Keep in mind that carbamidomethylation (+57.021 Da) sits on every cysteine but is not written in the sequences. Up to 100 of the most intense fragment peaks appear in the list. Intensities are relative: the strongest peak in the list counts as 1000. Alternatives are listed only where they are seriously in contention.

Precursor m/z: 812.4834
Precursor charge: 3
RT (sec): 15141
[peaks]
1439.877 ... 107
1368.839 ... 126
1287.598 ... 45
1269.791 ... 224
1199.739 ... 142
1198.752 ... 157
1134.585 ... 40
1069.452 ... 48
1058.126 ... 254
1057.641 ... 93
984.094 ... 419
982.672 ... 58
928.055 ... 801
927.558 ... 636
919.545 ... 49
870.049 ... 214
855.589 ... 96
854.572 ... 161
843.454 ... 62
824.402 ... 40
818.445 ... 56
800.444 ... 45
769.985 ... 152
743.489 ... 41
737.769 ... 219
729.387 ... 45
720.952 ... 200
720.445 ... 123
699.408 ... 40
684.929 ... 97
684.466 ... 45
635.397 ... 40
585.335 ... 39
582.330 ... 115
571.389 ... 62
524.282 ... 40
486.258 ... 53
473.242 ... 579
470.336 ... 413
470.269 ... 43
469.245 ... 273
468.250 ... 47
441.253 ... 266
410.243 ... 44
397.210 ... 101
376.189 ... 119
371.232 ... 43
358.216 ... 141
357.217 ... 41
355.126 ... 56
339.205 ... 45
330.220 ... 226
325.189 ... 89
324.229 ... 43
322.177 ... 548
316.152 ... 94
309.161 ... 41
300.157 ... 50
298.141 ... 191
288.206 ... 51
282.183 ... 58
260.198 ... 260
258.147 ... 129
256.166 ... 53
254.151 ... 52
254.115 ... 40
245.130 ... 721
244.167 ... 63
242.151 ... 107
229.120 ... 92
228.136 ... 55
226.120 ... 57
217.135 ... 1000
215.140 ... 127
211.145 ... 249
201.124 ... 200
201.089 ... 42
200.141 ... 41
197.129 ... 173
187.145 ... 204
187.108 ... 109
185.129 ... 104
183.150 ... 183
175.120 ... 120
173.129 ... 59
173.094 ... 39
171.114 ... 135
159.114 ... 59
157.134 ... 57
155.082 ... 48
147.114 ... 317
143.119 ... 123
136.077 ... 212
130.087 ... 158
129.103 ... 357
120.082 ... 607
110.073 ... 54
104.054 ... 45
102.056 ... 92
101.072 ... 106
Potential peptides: {"(-17.03)-QLPFIDISVAVATDKGLLTPIIK": "99%"}
Modifications: cyclisation to pyroglutamate on the N-terminus | Molecular formula: C115H191N25O32 | Share of listed intensity explained: 58% | Cleavages seen: 17 of 22 | From protein: Pyruvate dehydrogenase protein X component, mitochondrial (PDHX, O00330)
Fragment assignments:
- 928.055: y18²⁺ iso1
- 927.558: y18²⁺
- 120.082: Imm-F
- 473.242: internal-PFID
- 322.177: b3
- 984.094: y19²⁺
- 470.336: y4
- 129.103: y1-H2O
- 147.114: y1
- 469.245: b4
- 441.253: a4
- 260.198: y2
- 1269.791: y12
- 870.049: y17²⁺
- 187.145: y3²⁺
- 720.952: y14²⁺ iso1
- 298.141: internal-DIS-H2O
- 197.129: a2
- 854.572: y8
- 130.087: y1-NH3
- 1198.752: y11
- 769.985: y15²⁺
- 358.216: internal-LPF
- 258.147: internal-SVA
- 1368.839: y13
- 720.445: y14²⁺
- 376.189: internal-FID
- 582.330: b5
- 242.151: internal-AVA
- 1439.877: y14
- 101.072: Imm-Q
- 684.929: y13²⁺
- 316.152: internal-DIS
- 1057.641: y20²⁺
- 571.389: y5
- 982.672: y9
- 684.466: y6
- 371.232: internal-ISVA
- 324.229: internal-PII
- 357.217: internal-SVAV
- 635.397: y12²⁺

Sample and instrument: The sample under study is from Homo sapiens. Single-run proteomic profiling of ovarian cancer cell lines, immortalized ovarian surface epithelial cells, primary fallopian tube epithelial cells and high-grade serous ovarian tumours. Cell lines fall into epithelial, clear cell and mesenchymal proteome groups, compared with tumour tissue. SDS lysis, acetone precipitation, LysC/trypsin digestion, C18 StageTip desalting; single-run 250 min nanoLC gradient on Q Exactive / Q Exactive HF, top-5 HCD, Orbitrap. Enzymatic digestion was performed using trypsin. Peptides were fragmented with HCD.